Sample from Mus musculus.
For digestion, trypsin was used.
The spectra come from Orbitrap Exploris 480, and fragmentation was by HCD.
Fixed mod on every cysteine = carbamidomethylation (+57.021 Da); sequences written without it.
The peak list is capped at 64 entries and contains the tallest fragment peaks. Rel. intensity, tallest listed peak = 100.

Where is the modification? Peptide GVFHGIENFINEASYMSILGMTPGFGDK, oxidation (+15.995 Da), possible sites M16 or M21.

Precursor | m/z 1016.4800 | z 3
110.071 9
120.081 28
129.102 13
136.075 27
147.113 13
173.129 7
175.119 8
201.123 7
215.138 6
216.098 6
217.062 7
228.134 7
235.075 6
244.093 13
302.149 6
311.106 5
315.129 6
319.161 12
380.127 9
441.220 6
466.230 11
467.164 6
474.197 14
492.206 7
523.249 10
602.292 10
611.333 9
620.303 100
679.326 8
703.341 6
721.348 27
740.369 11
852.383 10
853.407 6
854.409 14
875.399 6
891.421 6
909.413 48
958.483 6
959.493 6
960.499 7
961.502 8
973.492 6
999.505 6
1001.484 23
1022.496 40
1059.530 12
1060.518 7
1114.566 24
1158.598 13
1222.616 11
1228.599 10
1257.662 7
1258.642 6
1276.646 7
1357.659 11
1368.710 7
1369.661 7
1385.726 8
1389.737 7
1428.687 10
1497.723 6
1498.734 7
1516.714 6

The signal assigned to y9 at 909.413, y10 at 1022.496 and y12 at 1222.616 is compatible with M16 and not with M21. Answer: M16 (GVFHGIENFINEASYM(+15.99)SILGMTPGFGDK).

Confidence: 0.99
Peaks accounted for: 110.07 = immonium H | 120.08 = immonium F | 129.10 = a2 | 136.08 = immonium Y | 147.11 = y1 | 173.13 = internal-SI-CO | 201.12 = internal-SI | 216.10 = internal-EN-CO | 217.06 = internal-M(+15.99)S-H2O | 228.13 = internal-IN | 235.08 = internal-M(+15.99)S | 244.09 = internal-EN | 302.15 = internal-PGF | 311.11 = internal-YM(+15.99) | 315.13 = internal-NEA | 319.16 = y3 | 441.22 = b4 | 466.23 = y4 | 474.20 = internal-PGFGD | 523.25 = y5 | 602.29 = y6-H2O | 611.33 = b6 | 620.30 = y6 | 679.33 = b12++ | 703.34 = y7-H2O | 721.35 = y7 | 740.37 = b7 | 852.38 = y8 | 854.41 = b8 | 909.41 = y9 | 973.49 = a9 | 1001.48 = b9 | 1022.50 = y10 | 1114.57 = b10 | 1222.62 = y12 | 1228.60 = b11 | 1357.66 = b12 | 1369.66 = y13 | 1428.69 = b13 | 1497.72 = b14-H2O | 1498.73 = b14-H2O M+1